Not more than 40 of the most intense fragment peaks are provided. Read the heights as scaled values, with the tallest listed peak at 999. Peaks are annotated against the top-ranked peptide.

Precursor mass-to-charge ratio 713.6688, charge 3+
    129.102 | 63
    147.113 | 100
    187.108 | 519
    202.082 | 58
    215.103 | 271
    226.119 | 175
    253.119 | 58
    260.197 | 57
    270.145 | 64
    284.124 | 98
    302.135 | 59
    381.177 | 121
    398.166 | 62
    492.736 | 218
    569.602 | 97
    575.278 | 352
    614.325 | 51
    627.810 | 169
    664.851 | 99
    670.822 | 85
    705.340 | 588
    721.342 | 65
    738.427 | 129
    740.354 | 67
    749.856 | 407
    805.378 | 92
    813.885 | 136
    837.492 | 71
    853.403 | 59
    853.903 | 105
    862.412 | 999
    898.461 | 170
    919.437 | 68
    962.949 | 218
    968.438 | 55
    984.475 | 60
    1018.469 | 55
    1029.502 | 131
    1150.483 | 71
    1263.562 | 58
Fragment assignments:
a2 187.108
internal SN 202.082
b2 215.103
internal PQ 226.119
b3-H2O 284.124
b3 302.135
b4-H2O 398.166
y8++ 492.736
y11++ 670.822
y12++ 721.342
y13++ 749.856
y14-NH3++ 805.378
y14++ 813.885
y15-H2O++ 853.403
y15-NH3++ 853.903
y15++ 862.412
y16++ 919.437
y17++ 962.949
y8 984.475
Peptide: DVSNPQGTLQDGTSRFTC[Carbamidomethyl]R
Conf.: 0.90
Also possible: none in contention
Elemental formula: C86H139N29O33S
Calculated monoisotopic mass: 2137.9811 Da
Explained intensity: 59%
Cleavages seen: 8 of 18
From protein: Alcohol dehydrogenase 1A (ADH1A, P07327)
Species: Homo sapiens
Observed mass: 2137.985 Da
Order not shown by the fragments: D1-V2, L9-D11, G12-R19

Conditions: The specimen is from Homo sapiens. Recorded for this sample: method: Q Exactive, LC-MS/MS. Fragmentation: HCD.